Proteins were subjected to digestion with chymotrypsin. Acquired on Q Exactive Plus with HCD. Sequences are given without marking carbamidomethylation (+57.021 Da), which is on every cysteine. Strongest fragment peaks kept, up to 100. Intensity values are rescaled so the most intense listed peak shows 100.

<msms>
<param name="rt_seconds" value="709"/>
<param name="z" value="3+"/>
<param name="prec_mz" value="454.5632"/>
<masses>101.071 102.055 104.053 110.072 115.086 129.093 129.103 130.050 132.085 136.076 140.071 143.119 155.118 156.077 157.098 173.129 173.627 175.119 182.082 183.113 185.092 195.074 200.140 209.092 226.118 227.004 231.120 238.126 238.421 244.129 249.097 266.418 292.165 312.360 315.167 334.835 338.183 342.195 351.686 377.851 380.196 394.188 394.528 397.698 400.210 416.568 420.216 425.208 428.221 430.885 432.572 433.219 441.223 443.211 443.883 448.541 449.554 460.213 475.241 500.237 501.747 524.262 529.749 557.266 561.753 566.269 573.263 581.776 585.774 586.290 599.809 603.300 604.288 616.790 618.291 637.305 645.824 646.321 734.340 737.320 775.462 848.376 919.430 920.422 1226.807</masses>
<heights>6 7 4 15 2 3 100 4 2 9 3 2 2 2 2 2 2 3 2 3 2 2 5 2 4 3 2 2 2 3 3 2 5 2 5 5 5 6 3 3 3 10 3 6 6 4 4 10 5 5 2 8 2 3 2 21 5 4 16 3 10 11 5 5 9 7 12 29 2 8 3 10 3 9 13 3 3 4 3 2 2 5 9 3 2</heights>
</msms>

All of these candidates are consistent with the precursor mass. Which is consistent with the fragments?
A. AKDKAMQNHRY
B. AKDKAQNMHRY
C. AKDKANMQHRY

C; AKDKANMQHRY. Matching the b and y ions to the spectrum gives 12 for A, 12 for B and 15 for C.

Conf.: 0.99
Explained peaks:
* 182.082 = y1
* 338.183 = y2
* 475.241 = y3
* 238.126 = y3++
* 603.300 = y4
* 734.340 = y5
* 848.376 = y6
* 919.430 = y7
* 460.213 = y7++
* 524.262 = y8++
* 581.776 = y9++
* 645.824 = y10++
* 430.885 = y10+++
* 200.140 = b2
* 315.167 = b3
* 380.196 = b7++
* 573.263 = y9-NH3++
* 637.305 = y10-NH3++
* 183.113 = b2-NH3
* 101.071 = immonium Q
* 104.053 = immonium M
* 110.072 = immonium H
* 136.076 = immonium Y
* 646.321 = y10++ M+1